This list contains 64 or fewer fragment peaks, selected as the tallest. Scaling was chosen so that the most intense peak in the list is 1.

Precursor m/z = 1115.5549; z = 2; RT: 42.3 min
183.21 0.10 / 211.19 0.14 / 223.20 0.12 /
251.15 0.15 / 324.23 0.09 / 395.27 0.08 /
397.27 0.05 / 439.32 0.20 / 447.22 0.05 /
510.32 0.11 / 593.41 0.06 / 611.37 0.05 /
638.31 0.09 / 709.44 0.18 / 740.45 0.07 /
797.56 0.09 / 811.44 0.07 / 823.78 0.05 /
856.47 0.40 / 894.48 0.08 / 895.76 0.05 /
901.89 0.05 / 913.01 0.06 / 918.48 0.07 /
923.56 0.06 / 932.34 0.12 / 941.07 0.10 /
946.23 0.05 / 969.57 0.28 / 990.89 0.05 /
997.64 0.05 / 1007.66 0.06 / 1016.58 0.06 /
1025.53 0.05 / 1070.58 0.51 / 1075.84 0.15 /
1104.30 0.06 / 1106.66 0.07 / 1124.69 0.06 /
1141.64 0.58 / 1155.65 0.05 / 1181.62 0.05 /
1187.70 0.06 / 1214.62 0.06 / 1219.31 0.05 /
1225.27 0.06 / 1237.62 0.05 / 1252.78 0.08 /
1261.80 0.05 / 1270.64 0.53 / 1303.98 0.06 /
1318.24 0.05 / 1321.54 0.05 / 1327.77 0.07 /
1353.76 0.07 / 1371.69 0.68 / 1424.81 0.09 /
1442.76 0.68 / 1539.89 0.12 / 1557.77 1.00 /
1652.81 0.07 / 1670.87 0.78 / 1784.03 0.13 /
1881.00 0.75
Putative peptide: SYVPILDATEATLFANEGYR [0.99]
Mods: none
Chemical formula: C101H152N24O33
Calculated monoisotopic mass: 2229.0954 Da
Error: -0.1 ppm
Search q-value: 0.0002
Observed mass: 2229.095 Da
Order not shown by the fragments: S1-Y2, N16-E17, G18-R20
Ion assignments: a(2) 223.20 | b(2) 251.15 | y(3) 395.27 | b(4) 447.22 | y(5) 638.31 | y(6) 709.44 | y(7) 856.47 | y(17) 2+ 941.07 | y(8) 969.57 | y(9) 1070.58 | parent-H2O 2+ 1106.66 | y(10)-NH3 1124.69 | y(10) 1141.64 | b(12) 1261.80 | y(11) 1270.64 | y(12)-H2O 1353.76 | y(12) 1371.69 | y(13)-H2O 1424.81 | y(13) 1442.76 | y(14) 1557.77 | y(15)-H2O 1652.81 | y(15) 1670.87 | y(16) 1784.03 | y(17) 1881.00

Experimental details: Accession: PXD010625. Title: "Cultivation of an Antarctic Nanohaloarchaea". Experimental condition: run type: fraction series; organism: Candidatus Nanohaloarchaeum antarcticus with Halorubrum lacusprofundi (enrichment co-culture); material: cells (whole cell protein extract); extract: SDS-PAGE gel slice, in-gel trypsin digest; fraction: gel slice 95-175 kDa. Peptides were produced with trypsin as the protease. MS instrument: Orbitrap Fusion Lumos. MS2 resolution: low (0.5 m/z tolerance).